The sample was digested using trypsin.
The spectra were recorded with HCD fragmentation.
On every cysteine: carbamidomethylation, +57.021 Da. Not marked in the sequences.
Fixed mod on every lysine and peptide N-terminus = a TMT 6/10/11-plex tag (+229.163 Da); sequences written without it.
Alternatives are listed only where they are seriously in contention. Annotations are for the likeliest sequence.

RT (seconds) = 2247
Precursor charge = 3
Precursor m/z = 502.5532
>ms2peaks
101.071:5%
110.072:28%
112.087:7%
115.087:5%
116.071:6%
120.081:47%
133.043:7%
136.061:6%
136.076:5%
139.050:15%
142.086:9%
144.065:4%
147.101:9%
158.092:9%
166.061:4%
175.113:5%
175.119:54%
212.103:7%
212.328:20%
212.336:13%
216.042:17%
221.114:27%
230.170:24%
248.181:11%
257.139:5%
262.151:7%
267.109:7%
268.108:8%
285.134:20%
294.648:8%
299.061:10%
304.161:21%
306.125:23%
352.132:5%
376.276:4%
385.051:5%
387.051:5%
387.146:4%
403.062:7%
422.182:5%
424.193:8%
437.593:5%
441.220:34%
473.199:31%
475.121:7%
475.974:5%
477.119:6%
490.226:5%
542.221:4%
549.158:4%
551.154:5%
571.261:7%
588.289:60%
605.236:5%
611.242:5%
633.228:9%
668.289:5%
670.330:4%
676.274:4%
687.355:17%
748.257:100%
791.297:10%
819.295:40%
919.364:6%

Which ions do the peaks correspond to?
175.119 is y1 +R, 304.161 is y2 +E, 441.220 is y3 +H, 221.114 is y3²⁺, 588.289 is y4 +F, 294.648 is y4²⁺, 687.355 is y5 +V, 473.199 is b1 +Y[Phospho], 633.228 is b2 +C, 748.257 is b3 +D, 819.295 is b4 +A, 158.092 is y1-NH3, 424.193 is y3-NH3, 571.261 is y4-NH3, 670.330 is y5-NH3, 605.236 is a2, 791.297 is a4, 257.139 is internal FH-CO, 267.109 is internal HE, 285.134 is internal FH, 110.072 is immonium H, 112.087 is immonium R-NH3, 120.081 is immonium F, 133.043 is immonium C(cam), 136.076 is immonium Y, 216.042 is immonium Y(ph), 230.170 is whole tag

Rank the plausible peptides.
Y[Phospho]CDAVFHER (99%)

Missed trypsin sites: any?
No.

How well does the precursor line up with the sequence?
The theoretical value, m/z 502.5530, yields a relative error of +0.3 ppm.